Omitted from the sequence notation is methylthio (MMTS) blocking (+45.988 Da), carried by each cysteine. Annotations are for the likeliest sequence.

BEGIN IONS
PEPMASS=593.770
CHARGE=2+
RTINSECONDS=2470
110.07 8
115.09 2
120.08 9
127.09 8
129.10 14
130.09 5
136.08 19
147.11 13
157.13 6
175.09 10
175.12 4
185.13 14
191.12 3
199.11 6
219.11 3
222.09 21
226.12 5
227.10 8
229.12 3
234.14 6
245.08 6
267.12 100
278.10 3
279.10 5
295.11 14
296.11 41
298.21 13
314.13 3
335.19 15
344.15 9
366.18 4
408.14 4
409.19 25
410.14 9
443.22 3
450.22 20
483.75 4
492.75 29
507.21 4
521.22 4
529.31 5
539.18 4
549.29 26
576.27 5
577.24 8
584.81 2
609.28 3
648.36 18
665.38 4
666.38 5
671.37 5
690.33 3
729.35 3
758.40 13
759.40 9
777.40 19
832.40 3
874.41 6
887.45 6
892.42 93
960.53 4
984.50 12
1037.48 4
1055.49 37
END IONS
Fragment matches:
147.11  y(1)
234.14  y(2)
335.19  y(3)
450.22  y(4)
549.29  y(5)
648.36  y(6)
777.40  y(7)
892.42  y(8)
1055.49  y(9)
295.11  b(2)
410.14  b(3)
539.18  b(4)
129.10  y(1)-H2O
130.09  y(1)-NH3
874.41  y(8)-H2O
1037.48  y(9)-H2O
267.12  a(2)
229.12  int(EV)
245.08  int(DE)
279.10  int(YD)
344.15  int(DEV)
408.14  int(YDE)
443.22  int(DEVV)
507.21  int(YDEV)
136.08  immonium Y
Sequence: MYDEVVDTSK
How sure: firm
Mods: none
Molecular formula: C50H79N11O20S
Theoretical neutral mass: 1185.5224 Da
Share of listed intensity explained: 59%
Backbone bonds with an ion: 9 of 9
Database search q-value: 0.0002
Protein: Acetoacetyl-CoA synthetase (Aacs, Q9JMI1)
Residues: 76-85
Organism: Rattus norvegicus

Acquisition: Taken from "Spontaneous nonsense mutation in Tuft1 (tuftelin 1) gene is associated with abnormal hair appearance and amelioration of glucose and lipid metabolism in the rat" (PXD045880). The sample derives from Rattus norvegicus. Sample details: strain: BXH6 recombinant inbred; material: liver; genotype: wild type. Proteolysis: trypsin. Fragmentation by HCD; spectra measured on Orbitrap Exploris 480.